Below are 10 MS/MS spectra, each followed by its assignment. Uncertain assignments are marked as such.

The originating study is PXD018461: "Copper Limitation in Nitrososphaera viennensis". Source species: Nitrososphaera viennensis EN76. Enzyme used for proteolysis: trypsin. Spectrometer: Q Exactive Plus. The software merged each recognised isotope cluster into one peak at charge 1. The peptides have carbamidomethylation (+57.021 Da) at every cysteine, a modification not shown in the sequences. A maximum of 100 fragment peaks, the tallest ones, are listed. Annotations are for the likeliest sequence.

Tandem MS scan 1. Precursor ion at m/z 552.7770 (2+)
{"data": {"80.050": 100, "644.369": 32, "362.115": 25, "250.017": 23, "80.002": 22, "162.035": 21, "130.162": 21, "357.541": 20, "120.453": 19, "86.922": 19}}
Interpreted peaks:
y6 644.369
b3 362.115
Top hit: SNCVAPSTIR
Chance of being right: 60%

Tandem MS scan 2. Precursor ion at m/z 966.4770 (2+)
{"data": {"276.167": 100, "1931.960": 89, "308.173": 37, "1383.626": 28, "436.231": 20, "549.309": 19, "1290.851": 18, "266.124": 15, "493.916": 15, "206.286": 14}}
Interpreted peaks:
y2 276.167
precursor 1931.960
b3 308.173
y12 1383.626
b4 436.231
b5 549.309
internal-HQ 266.124
Top hit: AVHQLAEEATKAYEDTR
Chance of being right: 90%
Backbone bonds with an ion: 4 of 16; Source protein: cysteine desulfurase (sufS, A0A060HFV0); Position in protein: 62-78

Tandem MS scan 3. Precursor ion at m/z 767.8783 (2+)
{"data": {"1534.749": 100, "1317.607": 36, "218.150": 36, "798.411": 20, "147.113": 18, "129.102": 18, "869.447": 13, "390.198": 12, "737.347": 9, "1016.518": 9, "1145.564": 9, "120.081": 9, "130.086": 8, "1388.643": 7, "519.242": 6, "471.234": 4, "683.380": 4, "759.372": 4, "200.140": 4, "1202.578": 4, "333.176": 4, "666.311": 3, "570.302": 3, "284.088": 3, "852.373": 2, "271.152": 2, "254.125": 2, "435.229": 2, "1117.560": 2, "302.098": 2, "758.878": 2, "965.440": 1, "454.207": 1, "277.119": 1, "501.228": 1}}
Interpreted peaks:
precursor 1534.749
b12 1317.607
y2 218.150
b7 798.411
y1 147.113
y1-H2O 129.102
b8 869.447
y4 390.198
y7 737.347
b9 1016.518
b10 1145.564
Imm-F 120.081
y1-NH3 130.086
b13 1388.643
y5 519.242
b4 471.234
b6 683.380
precursor-NH3++ 759.372
y2-H2O 200.140
b11 1202.578
y3 333.176
y6 666.311
b5 570.302
internal-EGD-H2O 284.088
y8 852.373
b2 271.152
b2-NH3 254.125
b8++ 435.229
a10 1117.560
internal-EGD 302.098
precursor-H2O++ 758.878
b4-NH3 454.207
internal-FE 277.119
y5-H2O 501.228
Top hit: NRAEVLDAFEGDAK
Chance of being right: 99%
Backbone bonds with an ion: 11 of 13; Source protein: Probable thymidylate kinase (tmk, A0A060HPK4); Position in protein: 142-155

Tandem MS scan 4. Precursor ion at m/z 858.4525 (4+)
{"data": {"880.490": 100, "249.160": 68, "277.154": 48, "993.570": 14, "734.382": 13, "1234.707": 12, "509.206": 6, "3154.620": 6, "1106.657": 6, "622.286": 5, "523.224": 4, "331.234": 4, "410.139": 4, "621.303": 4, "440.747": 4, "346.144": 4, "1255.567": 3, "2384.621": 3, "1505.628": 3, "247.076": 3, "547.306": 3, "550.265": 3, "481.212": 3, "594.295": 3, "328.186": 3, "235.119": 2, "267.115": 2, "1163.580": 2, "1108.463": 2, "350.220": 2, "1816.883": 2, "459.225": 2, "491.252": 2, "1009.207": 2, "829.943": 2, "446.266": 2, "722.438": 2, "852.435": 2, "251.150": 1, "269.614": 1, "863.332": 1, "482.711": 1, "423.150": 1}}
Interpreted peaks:
y8 880.490
a2 249.160
b2 277.154
y9 993.570
y11 1234.707
internal-YMDV 509.206
y28 3154.620
y10 1106.657
b5 622.286
b4 523.224
y3 331.234
internal-YMD 410.139
internal-PHVTDA 621.303
y8++ 440.747
internal-MDV 346.144
internal-MD 247.076
y5 547.306
internal-PHVTD 550.265
a5 594.295
internal-DVI 328.186
internal-PH 235.119
internal-MDVI 459.225
y4 446.266
Top hit: IYMDVIAAEREGKYLGQCVQIIPHVTDAIK
Chance of being right: 90%
Backbone bonds with an ion: 10 of 29; Source protein: CTP synthase (pyrG, A0A060HNG8); Position in protein: 103-132

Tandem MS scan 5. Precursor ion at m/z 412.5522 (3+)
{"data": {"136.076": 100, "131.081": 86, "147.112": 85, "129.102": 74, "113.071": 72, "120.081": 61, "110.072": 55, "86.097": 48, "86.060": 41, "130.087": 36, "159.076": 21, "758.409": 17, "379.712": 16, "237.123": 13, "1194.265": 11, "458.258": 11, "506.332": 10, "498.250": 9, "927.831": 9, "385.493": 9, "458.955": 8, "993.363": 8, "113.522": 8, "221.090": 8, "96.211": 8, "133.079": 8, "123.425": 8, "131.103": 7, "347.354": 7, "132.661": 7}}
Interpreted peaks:
Imm-Y 136.076
a2 131.081
y1 147.112
y1-H2O 129.102
Imm-F 120.081
Imm-H 110.072
Imm-L/I 86.097
y1-NH3 130.087
b2 159.076
y6 758.409
y6++ 379.712
y4 506.332
internal-YG 221.090
Top hit: GTYGVHDIFVK
Chance of being right: 90%
Backbone bonds with an ion: 4 of 10; Source protein: Putative transcriptional regulator, AsnC family (NVIE_029540, A0A060HW21); Position in protein: 33-43

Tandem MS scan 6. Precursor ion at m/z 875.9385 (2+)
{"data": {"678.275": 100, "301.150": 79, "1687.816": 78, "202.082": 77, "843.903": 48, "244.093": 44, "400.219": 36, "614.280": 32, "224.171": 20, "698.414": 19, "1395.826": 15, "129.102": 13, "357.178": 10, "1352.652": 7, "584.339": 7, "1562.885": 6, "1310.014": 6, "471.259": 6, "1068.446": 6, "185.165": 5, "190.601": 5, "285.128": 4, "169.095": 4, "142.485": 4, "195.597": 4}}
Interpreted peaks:
y6 678.275
b3 301.150
b2 202.082
b4 400.219
y6-CH4SO 614.280
y1-H2O 129.102
b6 584.339
Top hit: SNVVIAVNYLPGM[+15.9949]DDK
Chance of being right: 90%
Backbone bonds with an ion: 5 of 15; Source protein: Uncharacterized aminotransferase OR putativesoluble hydrogenase, small subunit (NVIE_011960, A0A060HFQ8); Position in protein: 293-308

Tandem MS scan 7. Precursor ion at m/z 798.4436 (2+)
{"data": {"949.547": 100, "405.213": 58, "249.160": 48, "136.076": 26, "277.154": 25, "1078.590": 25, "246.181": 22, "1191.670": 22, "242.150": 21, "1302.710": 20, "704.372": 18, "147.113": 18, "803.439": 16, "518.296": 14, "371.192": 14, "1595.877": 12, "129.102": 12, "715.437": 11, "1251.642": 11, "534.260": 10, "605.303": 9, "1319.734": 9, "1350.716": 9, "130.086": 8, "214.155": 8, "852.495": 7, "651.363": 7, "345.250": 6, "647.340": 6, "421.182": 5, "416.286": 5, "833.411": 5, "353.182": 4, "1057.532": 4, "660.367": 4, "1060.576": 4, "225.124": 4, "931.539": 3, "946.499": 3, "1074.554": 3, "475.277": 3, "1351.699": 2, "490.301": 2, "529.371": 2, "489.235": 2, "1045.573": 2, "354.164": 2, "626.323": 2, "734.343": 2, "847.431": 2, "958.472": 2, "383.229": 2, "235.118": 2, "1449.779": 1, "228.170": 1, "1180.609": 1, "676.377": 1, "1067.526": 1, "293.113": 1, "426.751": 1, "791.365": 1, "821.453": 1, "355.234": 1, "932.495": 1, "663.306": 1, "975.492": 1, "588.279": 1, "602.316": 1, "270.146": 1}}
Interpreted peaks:
y9 949.547
b3 405.213
a2 249.160
Imm-Y 136.076
b2 277.154
y10 1078.590
y2 246.181
y11 1191.670
internal-IQ 242.150
y12-NH3 1302.710
y1 147.113
b4 518.296
internal-QLE 371.192
precursor 1595.877
y1-H2O 129.102
y7 715.437
b11 1251.642
b9++ 534.260
internal-PHGEIA 605.303
y12 1319.734
b12 1350.716
y1-NH3 130.086
internal-IQ-CO 214.155
y8 852.495
y12-H2O++ 651.363
y3 345.250
b5 647.340
internal-EPHG 421.182
y4 416.286
internal-QLE-H2O 353.182
y12++ 660.367
y10-H2O 1060.576
y9-H2O 931.539
y9++ 475.277
a4 490.301
y5 529.371
b11++ 626.323
internal-PH 235.118
b13 1449.779
y2-H2O 228.170
b10 1180.609
b9 1067.526
y8++ 426.751
internal-IQL 355.234
Top hit: YIQLEPHGEIAVVK
Chance of being right: 99%
Backbone bonds with an ion: 11 of 13; Source protein: 3-hydroxybutyryl-CoA dehydratase (NVIE_008340, A0A060HPB6); Position in protein: 6-19

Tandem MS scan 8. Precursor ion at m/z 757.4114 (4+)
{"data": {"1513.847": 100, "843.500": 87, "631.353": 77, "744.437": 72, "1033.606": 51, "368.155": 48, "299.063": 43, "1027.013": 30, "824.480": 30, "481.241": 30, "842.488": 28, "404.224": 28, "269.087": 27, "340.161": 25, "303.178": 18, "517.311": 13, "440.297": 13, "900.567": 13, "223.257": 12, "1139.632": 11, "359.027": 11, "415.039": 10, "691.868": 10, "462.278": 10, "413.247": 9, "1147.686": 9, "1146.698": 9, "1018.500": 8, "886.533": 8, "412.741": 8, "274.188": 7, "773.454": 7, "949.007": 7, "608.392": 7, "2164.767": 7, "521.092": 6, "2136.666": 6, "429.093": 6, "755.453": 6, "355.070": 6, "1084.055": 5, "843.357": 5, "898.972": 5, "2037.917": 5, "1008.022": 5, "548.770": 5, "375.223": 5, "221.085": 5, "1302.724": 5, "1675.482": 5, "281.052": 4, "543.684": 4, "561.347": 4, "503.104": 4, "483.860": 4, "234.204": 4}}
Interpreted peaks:
y8 843.500
y6 631.353
y7 744.437
b20-H2O++ 1027.013
b8-H2O 824.480
b8 842.488
y4 404.224
y3 303.178
y5 517.311
b4 440.297
b9-H2O++ 462.278
y8-H2O++ 413.247
b8-H2O++ 412.741
b18++ 949.007
b6 608.392
b7 755.453
b21-NH3++ 1084.055
y19++ 1008.022
y13 1302.724
Top hit: RGLLPAFSVATQSMQHATSSIVINLTGAR
Chance of being right: 90%
Backbone bonds with an ion: 13 of 28; Source protein: Putative anaerobic ribonucleoside-triphosphate reductase (NVIE_020280, A0A060HM85); Position in protein: 510-538

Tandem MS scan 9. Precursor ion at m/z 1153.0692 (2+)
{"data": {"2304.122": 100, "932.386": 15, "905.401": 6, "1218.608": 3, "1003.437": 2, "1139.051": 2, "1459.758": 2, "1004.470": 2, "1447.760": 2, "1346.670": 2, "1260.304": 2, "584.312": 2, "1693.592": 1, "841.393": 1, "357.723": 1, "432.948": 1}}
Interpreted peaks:
y14 1459.758
y13 1346.670
Top hit: [-17.0265]-QFPNKTM[+15.9949]LASLMGLAEGVENR
Chance of being right: 60%

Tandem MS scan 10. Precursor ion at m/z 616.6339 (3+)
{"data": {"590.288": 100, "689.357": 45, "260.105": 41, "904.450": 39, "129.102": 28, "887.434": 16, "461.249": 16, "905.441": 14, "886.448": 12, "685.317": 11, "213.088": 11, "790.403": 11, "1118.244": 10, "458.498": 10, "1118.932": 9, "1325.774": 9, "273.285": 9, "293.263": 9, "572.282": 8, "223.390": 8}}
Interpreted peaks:
y5 590.288
y6 689.357
b2 260.105
y8 904.450
y4 461.249
y7 790.403
y5-H2O 572.282
Top hit: VCSELGANLNTVENTAR
Chance of being right: 90%
Backbone bonds with an ion: 6 of 16; Source protein: Putative threonyl/alanyl tRNA ligase second additional domain protein (NVIE_014190, A0A060HGA1); Position in protein: 173-189